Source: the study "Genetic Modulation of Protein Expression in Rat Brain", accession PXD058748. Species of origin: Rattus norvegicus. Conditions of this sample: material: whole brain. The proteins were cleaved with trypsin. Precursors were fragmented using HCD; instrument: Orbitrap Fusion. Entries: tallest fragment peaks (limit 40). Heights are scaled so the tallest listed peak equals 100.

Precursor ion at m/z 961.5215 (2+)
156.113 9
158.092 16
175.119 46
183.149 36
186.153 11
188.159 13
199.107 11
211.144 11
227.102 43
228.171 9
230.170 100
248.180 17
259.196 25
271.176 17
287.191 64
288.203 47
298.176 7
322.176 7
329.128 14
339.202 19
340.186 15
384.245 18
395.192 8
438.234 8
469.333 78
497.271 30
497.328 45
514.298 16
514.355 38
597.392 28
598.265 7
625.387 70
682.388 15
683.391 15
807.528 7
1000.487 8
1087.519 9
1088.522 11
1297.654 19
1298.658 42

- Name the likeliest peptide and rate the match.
  [TMT6plex]-GPLQPLSGTC[Carbamidomethyl]PAPEIR (99%)

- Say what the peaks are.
  175.119 (y1), 288.203 (y2), 514.298 (y4), 682.388 (y6), 1000.487 (y9), 1087.519 (y10), 1297.654 (y12), 287.191 (b1), 384.245 (b2), 497.328 (b3), 625.387 (b4), 158.092 (y1-NH3), 271.176 (y2-NH3), 497.271 (y4-NH3), 259.196 (a1), 469.333 (a3), 597.392 (a4), 183.149 (int. PL-CO), 199.107 (int. PE-CO), 211.144 (int. PL), 227.102 (int. PE), 298.176 (int. PLS), 322.176 (int. PEI-H2O), 329.128 (int. C[Carbamidomethyl]PA), 339.202 (int. PLQ), 340.186 (int. PEI), 395.192 (int. PAPE), 230.170 (whole tag), 1088.522 (y10 iso1)

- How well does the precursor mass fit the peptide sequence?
  The calculated m/z equals 961.5220; accordingly, the error equals -0.5 ppm.

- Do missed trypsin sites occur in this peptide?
  No missed sites.